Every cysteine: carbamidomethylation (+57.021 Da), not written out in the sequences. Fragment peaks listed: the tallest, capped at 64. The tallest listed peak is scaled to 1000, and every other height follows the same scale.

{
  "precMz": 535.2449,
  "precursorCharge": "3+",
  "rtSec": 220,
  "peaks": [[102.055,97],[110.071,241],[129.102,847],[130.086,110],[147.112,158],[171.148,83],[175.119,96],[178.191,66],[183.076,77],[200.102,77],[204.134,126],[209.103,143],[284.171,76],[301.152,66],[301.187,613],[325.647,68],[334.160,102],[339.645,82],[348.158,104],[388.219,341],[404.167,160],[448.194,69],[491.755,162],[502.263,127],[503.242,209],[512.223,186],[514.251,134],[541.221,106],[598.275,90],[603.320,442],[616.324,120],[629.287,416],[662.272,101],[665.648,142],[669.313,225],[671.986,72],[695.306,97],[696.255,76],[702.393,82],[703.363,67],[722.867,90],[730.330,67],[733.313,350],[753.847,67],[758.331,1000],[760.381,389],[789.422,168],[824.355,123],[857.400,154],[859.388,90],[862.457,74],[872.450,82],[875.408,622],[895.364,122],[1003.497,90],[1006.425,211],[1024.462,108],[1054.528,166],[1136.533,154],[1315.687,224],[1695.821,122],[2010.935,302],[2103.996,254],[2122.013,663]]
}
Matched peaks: [(102.055, "imm. E"), (110.071, "imm. H"), (129.102, "y1-18"), (130.086, "y1-17"), (147.112, "y1"), (284.171, "y2"), (598.275, "y5-64"), (629.287, "b5"), (662.272, "y5"), (669.313, "y6-64"), (730.330, "a6"), (733.313, "y6"), (758.331, "b6")]
Best hit: VREEDEIAM[+15.9949]CAHK [99%]
Modified residues: oxidation on M9; Theoretical neutral mass: 1602.7130 Da; Mass error: -0.1 ppm; Intensity explained: 31%; Bonds covered: 6 of 12; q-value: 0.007; Measured neutral mass: 1602.713 Da; Order taken from the database: V1-D5, M9-A11

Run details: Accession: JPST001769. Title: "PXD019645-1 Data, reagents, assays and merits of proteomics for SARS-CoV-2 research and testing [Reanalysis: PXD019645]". Peptides were generated by digestion with trypsin. The mass spectrometer was Orbitrap Fusion Lumos.